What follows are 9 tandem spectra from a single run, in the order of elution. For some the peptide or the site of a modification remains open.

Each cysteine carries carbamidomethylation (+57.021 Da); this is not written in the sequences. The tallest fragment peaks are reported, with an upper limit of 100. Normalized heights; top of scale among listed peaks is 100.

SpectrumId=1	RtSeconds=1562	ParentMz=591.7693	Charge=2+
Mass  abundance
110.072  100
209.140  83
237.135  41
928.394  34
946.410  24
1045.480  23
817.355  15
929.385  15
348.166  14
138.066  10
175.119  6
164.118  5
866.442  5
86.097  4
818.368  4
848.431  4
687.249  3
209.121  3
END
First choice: HVELQY[Phospho]ASR (prob. 98%)
Modifications: phosphorylation on Y6; Elemental formula: C48H76N15O18P; Precursor neutral mass: 1181.524 Da
Peak identities:
86.097,imm L/I
110.072,imm H
175.119,y1
209.140,a2
237.135,b2
348.166,b3-H2O
687.249,y5-NH3
817.355,y6
928.394,y7-H2O
929.385,y7-NH3
946.410,y7
1045.480,y8

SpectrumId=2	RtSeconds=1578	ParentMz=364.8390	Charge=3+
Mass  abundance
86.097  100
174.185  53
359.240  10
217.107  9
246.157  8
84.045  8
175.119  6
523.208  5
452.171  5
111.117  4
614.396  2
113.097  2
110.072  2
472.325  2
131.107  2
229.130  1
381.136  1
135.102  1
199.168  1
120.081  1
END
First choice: T[Phospho]CHAAIIAR (prob. 99%)
Modifications: phosphorylation on T1; Elemental formula: C42H74N15O15PS; Precursor neutral mass: 1091.495 Da
Peak identities:
86.097,imm L/I
110.072,imm H
175.119,y1
229.130,y2-NH3
246.157,y2
359.240,y3
381.136,b3-H3PO4
452.171,b4-H3PO4
472.325,y4
523.208,b5-H3PO4
614.396,y6

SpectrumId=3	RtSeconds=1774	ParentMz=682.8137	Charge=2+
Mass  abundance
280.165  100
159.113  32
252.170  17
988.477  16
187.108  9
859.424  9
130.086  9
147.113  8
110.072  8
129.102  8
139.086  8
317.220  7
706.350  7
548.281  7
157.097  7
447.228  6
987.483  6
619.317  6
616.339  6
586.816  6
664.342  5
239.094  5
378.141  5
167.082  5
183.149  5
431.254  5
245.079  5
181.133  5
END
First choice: S[Phospho]PIQNEANNGLK (prob. 99%)
Modifications: phosphorylation on S1; Elemental formula: C53H90N17O23P; Precursor neutral mass: 1363.613 Da
Peak identities:
129.102,y1-H2O
130.086,y1-NH3
147.113,y1
167.082,b2-H3PO4
280.165,b3-H3PO4
317.220,y3
378.141,b3
616.339,y6
859.424,y8
987.483,y9

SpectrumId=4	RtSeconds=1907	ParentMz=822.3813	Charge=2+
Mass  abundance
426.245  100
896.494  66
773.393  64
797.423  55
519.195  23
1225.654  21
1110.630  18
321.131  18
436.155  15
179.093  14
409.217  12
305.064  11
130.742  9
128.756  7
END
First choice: S[Phospho]HNDTIVAQATPPGR (prob. 90%)
Modifications: phosphorylation on S1; Elemental formula: C65H107N22O26P; From protein: tRNA modification GTPase MnmE (mnmE, A6TG09); Precursor neutral mass: 1642.748 Da
Peak identities:
305.064,b2
321.131,b3-H3PO4
409.217,y4-NH3
426.245,y4
436.155,b4-H3PO4
773.393,p-H3PO4²⁺
797.423,y8
896.494,y9
1110.630,y11
1225.654,y12

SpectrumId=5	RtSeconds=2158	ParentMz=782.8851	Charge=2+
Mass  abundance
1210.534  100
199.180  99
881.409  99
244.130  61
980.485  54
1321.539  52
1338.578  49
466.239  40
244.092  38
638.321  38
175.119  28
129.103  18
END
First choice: LIQDDVNETAYQR (prob. 99%)
Modifications: none; Elemental formula: C66H105N19O25; Precursor neutral mass: 1563.756 Da
Peak identities:
175.119,y1
199.180,a2
244.092,int(QD)
466.239,y3
638.321,y5
881.409,y7
980.485,y8
1210.534,y10
1338.578,y11

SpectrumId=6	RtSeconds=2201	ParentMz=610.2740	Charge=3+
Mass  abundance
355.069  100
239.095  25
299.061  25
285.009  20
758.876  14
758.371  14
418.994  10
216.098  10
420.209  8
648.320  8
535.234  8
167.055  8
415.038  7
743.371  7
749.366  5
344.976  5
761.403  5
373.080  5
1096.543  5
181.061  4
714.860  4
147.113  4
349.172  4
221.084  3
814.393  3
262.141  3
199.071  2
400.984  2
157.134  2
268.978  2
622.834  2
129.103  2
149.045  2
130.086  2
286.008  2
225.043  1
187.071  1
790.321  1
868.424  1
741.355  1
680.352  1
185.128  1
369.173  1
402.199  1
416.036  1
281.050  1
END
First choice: SQSS[Phospho]DRAQQILDASDK (prob. 90%); or SQS[Phospho]SDRAQQILDASDK (prob. 10%)
Modifications: phosphorylation on S4; Elemental formula: C69H118N23O33P; Precursor neutral mass: 1827.800 Da
Peak identities (first sequence):
129.103,y1-H2O
130.086,y1-NH3
147.113,y1
199.071,b2-NH3
216.098,b2
262.141,y2
349.172,y3
402.199,y4-H2O
420.209,y4
535.234,y5
622.834,y11²⁺
648.320,y6
680.352,y12²⁺
714.860,y13-H3PO4²⁺
758.371,y14-H3PO4²⁺
758.876,y14-H3PO4²⁺+i
761.403,y7

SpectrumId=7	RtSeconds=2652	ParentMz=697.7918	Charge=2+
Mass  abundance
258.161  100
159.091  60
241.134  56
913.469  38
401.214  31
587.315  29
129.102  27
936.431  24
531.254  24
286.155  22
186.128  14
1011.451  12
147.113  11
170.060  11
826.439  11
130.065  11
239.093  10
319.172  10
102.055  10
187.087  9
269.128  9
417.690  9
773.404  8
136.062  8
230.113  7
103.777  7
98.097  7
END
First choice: WVS[Phospho]ASVSVGS[Phospho]QK (prob. 65%); or WVS[Phospho]ASVS[Phospho]VGSQK (prob. 15%); or WVSAS[Phospho]VSVGS[Phospho]QK (prob. 10%); or something unlisted (prob. 10%)
Precursor neutral mass: 1393.569 Da
Peak identities (first sequence):
129.102,y1-H2O
147.113,y1
159.091,imm W
258.161,a2
286.155,b2
401.214,y4-H3PO4
587.315,y6-H3PO4
773.404,y8-H3PO4
1011.451,y10-H3PO4

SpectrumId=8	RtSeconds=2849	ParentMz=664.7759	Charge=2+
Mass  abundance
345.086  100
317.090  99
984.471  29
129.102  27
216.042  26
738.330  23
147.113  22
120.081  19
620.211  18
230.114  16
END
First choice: TY[Phospho]FVEEGFEK (prob. 90%)
Modifications: phosphorylation on Y2; Elemental formula: C59H82N11O22P; From protein: 3-hydroxy-5-phosphonooxypentane-2,4-dione thiolase (lsrF, A6TEB4); Precursor neutral mass: 1327.537 Da
Peak identities:
120.081,imm F
129.102,y1-H2O
147.113,y1
216.042,imm Y(ph)
317.090,a2
345.086,b2
738.330,y6
984.471,y8

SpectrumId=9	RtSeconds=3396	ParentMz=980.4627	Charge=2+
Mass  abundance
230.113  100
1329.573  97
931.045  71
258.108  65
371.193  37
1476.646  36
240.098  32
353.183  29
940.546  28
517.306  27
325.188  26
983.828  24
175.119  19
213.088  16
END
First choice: EQIIFPEIDY[Phospho]DKVDR (prob. 90%)
Modifications: phosphorylation on Y10; Elemental formula: C85H131N20O31P; From protein: Large ribosomal subunit protein uL5 (rplE, A6TEW0); Precursor neutral mass: 1958.911 Da
Peak identities:
175.119,y1
230.113,a2
240.098,b2-H2O
258.108,b2
353.183,b3-H2O
371.193,b3
517.306,y4
1329.573,y10
1476.646,y11

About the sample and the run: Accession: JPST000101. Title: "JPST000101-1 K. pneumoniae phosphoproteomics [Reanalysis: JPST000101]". The sample comes from Klebsiella pneumoniae. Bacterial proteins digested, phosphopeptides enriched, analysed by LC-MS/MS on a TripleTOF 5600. Sample conditions: extract: phosphopeptide enrichment. Cleavage enzyme: trypsin. Note that the instrument was TripleTOF 5600.